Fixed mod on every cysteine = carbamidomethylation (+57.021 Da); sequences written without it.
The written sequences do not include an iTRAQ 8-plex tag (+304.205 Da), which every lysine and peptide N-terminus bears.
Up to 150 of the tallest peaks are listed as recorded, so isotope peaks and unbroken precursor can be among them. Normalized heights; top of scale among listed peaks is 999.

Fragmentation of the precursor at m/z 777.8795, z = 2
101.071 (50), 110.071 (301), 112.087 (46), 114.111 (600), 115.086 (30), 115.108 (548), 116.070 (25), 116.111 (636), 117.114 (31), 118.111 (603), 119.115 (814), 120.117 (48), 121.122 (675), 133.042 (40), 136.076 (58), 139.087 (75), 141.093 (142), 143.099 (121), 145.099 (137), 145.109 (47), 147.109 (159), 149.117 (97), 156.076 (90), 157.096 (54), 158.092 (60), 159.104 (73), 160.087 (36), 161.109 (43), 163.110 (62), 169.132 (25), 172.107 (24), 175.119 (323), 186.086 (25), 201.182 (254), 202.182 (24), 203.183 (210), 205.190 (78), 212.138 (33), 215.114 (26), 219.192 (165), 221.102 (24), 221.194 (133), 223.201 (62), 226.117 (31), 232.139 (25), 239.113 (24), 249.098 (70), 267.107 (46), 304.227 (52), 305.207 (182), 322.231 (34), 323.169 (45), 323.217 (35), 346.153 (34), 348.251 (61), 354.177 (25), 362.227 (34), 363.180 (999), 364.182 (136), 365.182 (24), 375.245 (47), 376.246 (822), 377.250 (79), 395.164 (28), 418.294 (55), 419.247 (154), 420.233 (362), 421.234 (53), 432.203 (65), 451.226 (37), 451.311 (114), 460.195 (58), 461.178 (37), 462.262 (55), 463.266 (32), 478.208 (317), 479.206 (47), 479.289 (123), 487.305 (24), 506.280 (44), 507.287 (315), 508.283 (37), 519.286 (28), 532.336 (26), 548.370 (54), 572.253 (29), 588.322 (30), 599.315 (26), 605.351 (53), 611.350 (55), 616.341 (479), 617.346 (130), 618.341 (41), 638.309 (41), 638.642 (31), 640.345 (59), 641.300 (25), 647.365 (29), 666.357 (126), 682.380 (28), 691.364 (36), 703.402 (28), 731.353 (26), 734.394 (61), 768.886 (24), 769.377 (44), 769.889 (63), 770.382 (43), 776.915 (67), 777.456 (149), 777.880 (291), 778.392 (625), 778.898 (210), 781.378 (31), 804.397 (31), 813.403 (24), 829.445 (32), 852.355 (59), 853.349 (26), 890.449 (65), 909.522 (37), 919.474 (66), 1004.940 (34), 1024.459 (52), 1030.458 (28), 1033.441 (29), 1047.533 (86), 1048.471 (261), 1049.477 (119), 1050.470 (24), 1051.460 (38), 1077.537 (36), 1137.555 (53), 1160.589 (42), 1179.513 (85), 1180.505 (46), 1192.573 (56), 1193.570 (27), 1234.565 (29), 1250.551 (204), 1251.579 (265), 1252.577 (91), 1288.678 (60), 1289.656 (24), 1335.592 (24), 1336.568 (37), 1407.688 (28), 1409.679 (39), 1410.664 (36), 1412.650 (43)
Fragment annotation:
mz,ion
112.087,R-NH3 immonium
114.111,reporter
115.108,reporter
116.111,reporter
117.114,reporter
118.111,reporter
119.115,reporter
120.117,reporter
121.122,reporter
158.092,y1-NH3
175.119,y1
215.114,y2-NH3
232.139,y2
346.153,y3-NH3
348.251,a1
363.180,y3
364.182,y3+i
376.246,b1
377.250,b1+i
460.195,y4-H2O
461.178,y4-NH3
478.208,y4
479.206,y4+i
479.289,a2
507.287,b2
703.402,b4
768.886,prec-H2O²⁺
769.377,prec-NH3²⁺
777.880,prec²⁺
852.355,y8
1030.458,y10-H2O
1048.471,y10
1049.477,y10+i
1077.537,b8
1179.513,y11
1192.573,b9
1193.570,b9+i
Shortlist:
1) AMPVGTTDN[+0.9840]MGR	99%
PTMs: deamidation on N9 | Intensity explained: 50% | From protein: Basement membrane-specific heparan sulfate proteoglycan core protein (C7M84_024880, A0A3R7MHL2) | Protein positions: 29-40 | Observed mass: 1553.744 Da

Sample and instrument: Origin (species): Penaeus vannamei. Sample details: material: hepatopancreas; treatment: white spot syndrome virus infection; time: 12 h post infection. The sample was digested using trypsin. Note that the instrument was Q Exactive HF.